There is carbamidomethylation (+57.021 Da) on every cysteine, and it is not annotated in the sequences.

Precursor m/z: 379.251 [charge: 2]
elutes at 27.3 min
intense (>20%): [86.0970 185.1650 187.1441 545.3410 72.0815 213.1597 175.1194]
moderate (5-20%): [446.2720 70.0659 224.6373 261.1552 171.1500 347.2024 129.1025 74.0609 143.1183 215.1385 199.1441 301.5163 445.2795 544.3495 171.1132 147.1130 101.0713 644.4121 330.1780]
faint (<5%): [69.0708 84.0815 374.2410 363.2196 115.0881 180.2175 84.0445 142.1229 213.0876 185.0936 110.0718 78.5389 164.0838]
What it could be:
- IVVVTAR (0.98)
Molecular formula: C34H64N10O9
Calculated mass: 756.4858 Da
Explained intensity: 62%
Cleavages seen: 5 of 6
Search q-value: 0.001
Explained peaks:
imm. V 72.0815
imm. T 74.0609
imm. L/I 86.0970
internal VV-CO 171.1500
y1 175.1194
a2 185.1650
internal VV 199.1441
b2 213.1597
y3-NH3 330.1780
y3 347.2024
y4 446.2720
y5 545.3410
y6 644.4121

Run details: Material from Streptomyces peucetius subsp. caesius was analysed. Digestion was done with trypsin. Instrument = Q Exactive HF; fragmentation = HCD.